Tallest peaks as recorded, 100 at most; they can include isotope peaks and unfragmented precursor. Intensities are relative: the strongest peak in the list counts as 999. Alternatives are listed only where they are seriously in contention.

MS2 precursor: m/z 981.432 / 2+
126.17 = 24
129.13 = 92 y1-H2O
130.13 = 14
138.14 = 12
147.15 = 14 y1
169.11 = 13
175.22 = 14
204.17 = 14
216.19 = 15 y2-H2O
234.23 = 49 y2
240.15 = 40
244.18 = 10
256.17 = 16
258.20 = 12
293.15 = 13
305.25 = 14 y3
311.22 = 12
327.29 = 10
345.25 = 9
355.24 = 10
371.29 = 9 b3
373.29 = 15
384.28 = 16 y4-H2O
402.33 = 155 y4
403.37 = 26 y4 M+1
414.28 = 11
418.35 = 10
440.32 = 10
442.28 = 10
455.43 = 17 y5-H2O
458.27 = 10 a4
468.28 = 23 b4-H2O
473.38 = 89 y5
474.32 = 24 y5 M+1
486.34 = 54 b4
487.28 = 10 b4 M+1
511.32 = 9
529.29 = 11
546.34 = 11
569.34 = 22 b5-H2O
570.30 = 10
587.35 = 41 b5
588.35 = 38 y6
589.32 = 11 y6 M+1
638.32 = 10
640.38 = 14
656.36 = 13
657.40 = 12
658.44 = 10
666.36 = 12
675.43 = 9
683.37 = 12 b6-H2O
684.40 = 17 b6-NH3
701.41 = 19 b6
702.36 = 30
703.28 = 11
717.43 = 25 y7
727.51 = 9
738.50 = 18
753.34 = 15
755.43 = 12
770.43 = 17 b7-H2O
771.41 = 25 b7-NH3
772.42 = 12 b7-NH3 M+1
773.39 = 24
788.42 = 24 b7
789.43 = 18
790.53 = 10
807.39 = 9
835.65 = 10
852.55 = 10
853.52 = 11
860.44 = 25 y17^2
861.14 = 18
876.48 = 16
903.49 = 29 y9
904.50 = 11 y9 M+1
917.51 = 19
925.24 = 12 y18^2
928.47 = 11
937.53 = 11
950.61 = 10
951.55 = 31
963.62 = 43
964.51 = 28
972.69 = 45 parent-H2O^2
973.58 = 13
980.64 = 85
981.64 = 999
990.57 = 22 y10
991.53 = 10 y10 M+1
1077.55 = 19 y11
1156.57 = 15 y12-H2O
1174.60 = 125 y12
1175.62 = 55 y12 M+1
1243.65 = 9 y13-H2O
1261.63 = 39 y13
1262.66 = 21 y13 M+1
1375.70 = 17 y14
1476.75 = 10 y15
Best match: (ac)-AEKDTNSPSSGEEDAPASK
How sure: very strong, 99%
Theoretical neutral mass: 1960.8498 Da | Explained intensity: 42% | Bond coverage: 17 of 18 | Protein match: b(0,+)-type amino acid transporter 1 (A0A913WU34) | Location: 2-20 | Protein's organism: Exaiptasia diaphana | Order not fixed by the main ion series: G11-E12

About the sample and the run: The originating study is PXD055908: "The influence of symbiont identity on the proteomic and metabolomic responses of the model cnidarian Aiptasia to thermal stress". Organism(s): Exaiptasia diaphana. enzyme=trypsin. Which instrument and fragmentation? Orbitrap Fusion Lumos and HCD. Low-resolution MS/MS; allow 0.5 m/z on fragment masses.